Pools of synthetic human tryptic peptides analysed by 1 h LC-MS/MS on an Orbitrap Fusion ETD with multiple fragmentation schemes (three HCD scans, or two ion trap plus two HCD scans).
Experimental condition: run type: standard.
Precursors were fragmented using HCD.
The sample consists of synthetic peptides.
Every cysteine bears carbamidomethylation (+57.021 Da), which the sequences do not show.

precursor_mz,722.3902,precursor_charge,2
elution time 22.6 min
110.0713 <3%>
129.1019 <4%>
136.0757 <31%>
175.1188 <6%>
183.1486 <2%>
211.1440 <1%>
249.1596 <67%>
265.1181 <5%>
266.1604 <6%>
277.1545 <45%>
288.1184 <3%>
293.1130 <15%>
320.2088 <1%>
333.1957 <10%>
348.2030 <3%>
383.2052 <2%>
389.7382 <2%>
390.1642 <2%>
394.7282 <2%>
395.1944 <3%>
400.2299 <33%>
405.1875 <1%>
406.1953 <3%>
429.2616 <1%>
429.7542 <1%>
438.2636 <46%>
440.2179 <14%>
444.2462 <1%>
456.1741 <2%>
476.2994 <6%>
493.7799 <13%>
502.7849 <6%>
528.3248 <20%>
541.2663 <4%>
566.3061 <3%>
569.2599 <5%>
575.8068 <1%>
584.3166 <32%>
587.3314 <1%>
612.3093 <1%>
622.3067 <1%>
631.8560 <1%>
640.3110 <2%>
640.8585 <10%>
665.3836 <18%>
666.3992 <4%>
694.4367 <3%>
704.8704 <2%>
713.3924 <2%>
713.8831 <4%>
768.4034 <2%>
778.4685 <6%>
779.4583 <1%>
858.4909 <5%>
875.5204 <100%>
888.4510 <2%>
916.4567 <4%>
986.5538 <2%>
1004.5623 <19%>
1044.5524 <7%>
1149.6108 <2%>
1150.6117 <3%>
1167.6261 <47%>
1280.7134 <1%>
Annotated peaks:
- y1, 175.1188
- y3, 400.2299
- y4, 528.3248
- y5, 665.3836
- y5++, 333.1957
- y6, 778.4685
- y6++, 389.7382
- y7, 875.5204
- y7++, 438.2636
- y8, 1004.5623
- y8++, 502.7849
- y9, 1167.6261
- y9++, 584.3166
- y10, 1280.7134
- y10++, 640.8585
- b2, 277.1545
- b3, 440.2179
- b4, 569.2599
- b7, 916.4567
- b8, 1044.5524
- y3-NH3, 383.2052
- y7-NH3, 858.4909
- y7-NH3++, 429.7542
- y8-H2O, 986.5538
- y8-H2O++, 493.7799
- y9-H2O, 1149.6108
- y9-NH3++, 575.8068
- y10-H2O++, 631.8560
- a2, 249.1596
- a4, 541.2663
- p-NH3++, 713.8831
- internal PL-CO, 183.1486
- internal PL, 211.1440
- internal YE-CO, 265.1181
- internal HK, 266.1604
- internal YE, 293.1130
- internal PLH, 348.2030
- internal YEP, 390.1642
- internal IYE, 406.1953
- internal PLHK, 476.2994
- imm H, 110.0713
- imm Y, 136.0757
Plausible peptides:
1. YIYEPLHKPQR, probability 99%
Error: -0.8 ppm | Share of listed intensity explained: 93% | Measured neutral mass: 1442.766 Da